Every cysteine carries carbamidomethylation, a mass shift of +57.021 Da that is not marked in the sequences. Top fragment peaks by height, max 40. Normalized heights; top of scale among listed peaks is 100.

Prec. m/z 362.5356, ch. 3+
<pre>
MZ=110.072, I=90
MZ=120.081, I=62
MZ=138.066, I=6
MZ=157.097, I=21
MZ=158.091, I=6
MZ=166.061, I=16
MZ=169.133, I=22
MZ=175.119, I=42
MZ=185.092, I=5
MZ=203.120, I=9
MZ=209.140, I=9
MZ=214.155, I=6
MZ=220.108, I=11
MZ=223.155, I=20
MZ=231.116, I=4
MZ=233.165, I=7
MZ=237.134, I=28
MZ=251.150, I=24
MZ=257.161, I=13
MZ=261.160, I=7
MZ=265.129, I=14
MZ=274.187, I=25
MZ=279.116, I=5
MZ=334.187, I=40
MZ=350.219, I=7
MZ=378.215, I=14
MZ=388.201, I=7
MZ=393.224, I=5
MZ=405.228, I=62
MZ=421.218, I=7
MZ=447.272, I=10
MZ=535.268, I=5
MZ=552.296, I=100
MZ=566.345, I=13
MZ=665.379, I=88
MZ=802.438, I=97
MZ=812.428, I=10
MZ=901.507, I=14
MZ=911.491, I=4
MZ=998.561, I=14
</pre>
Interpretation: SPVHLFMVR
ID confidence: high, 99%
Other candidates: none found
Molecular formula: C50H80N14O11S; Precursor error: -0.2 ppm; Intensity explained: 88%; Backbone bonds with an ion: 8 of 8; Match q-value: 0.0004; Observed mass: 1084.585 Da
Ions assigned:
110.072,imm H
120.081,imm F
157.097,a_2
158.091,y_1-NH3
175.119,y_1
185.092,b_2
203.120,y_3^2
209.140,int. VH-CO
223.155,int. HL-CO
231.116,int. MV
233.165,int. LF-CO
237.134,int. VH
251.150,int. HL
257.161,y_2-NH3
261.160,int. LF
274.187,y_2
279.116,int. FM
334.187,int. PVH
350.219,int. VHL
388.201,y_3-NH3
393.224,a_4
405.228,y_3
421.218,b_4
447.272,int. PVHL
535.268,y_4-NH3
552.296,y_4
665.379,y_5
802.438,y_6
901.507,y_7
998.561,y_8

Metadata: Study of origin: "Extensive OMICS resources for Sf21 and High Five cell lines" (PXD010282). The study's record names Spodoptera frugiperda and Trichoplusia ni. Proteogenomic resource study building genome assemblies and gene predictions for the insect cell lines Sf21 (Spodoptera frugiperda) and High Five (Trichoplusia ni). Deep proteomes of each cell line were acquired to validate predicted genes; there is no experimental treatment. Experimental condition: strain: Sf21; material: cells; extract: tryptic peptides, high pH reversed-phase prefractionated; method: MaxQuant Andromeda peak list, HCD FTMS. Proteolysis was carried out with trypsin. Fragment m/z values are singly charged equivalents where a charge could be assigned, and as recorded otherwise.